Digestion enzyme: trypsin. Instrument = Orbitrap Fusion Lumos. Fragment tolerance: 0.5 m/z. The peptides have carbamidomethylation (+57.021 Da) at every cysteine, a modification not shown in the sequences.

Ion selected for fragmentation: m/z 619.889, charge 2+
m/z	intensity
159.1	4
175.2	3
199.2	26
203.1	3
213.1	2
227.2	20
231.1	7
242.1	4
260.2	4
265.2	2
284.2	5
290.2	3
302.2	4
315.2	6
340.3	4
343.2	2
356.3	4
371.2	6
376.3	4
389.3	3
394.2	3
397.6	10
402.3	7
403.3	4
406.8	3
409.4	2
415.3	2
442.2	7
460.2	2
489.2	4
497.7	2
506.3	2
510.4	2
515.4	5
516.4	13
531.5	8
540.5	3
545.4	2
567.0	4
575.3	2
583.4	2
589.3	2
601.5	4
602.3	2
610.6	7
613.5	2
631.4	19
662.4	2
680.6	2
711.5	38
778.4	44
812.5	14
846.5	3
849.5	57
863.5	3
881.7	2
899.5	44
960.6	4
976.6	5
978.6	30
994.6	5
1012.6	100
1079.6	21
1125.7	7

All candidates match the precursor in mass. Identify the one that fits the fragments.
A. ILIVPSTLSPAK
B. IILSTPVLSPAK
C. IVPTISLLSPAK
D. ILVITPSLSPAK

IILSTPVLSPAK, labeled B. Looking at matched b and y ions, we get 9 for A, 13 for B, 5 for C and 10 for D.

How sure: 0.99
Peak identities:
  315.2 y3
  402.3 y4
  515.4 y5
  711.5 y7
  356.3 y7 2+
  812.5 y8
  406.8 y8 2+
  899.5 y9
  1012.6 y10
  1125.7 y11
  227.2 b2
  340.3 b3
  994.6 y10-H2O
  409.4 b4-H2O
  510.4 b5-H2O
  199.2 a2